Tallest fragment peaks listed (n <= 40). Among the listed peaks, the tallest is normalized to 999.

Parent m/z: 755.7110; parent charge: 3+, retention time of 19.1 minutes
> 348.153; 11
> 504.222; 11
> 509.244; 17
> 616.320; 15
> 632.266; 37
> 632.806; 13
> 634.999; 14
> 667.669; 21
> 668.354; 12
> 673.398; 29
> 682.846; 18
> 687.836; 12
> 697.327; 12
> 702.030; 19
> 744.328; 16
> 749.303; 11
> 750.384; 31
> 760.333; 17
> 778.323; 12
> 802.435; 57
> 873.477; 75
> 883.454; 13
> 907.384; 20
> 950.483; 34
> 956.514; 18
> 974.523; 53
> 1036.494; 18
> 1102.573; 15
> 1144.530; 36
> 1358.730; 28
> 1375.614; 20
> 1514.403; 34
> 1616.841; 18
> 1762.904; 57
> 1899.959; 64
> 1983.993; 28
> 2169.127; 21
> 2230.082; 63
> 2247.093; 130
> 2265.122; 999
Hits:
* YTTHEQFKQQTAESQAVIR 0.99
Mods: none
Formula: C98H153N29O33
Share of listed intensity explained: 75%
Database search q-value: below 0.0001
Taxon: Escherichia coli
Neutral mass: 2264.111 Da
Annotated peaks: b3-H2O = 348.153, b8-H2O++ = 509.244, b5 = 632.266, y17+++ = 667.669, y6 = 673.398, y7 = 802.435, y8 = 873.477, b7 = 907.384, y16++ = 950.483, y9-H2O = 956.514, y9 = 974.523, y10 = 1102.573, y12 = 1358.730, b11-NH3 = 1375.614, y14-NH3 = 1616.841, y15 = 1762.904, y16 = 1899.959, y17-NH3 = 1983.993, parent = 2265.122

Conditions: The study's record names Saccharomyces cerevisiae and Escherichia coli str. K-12 substr. W3110. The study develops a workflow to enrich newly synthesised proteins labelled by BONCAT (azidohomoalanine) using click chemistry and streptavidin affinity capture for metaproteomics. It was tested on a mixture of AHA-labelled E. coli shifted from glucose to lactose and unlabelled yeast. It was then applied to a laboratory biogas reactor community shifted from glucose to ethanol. Experimental condition: extract: newly synthesised protein eluate (amino acid-blocked streptavidin beads). The protease used was trypsin. The peptides were measured on Bruker Daltonics timsTOF series.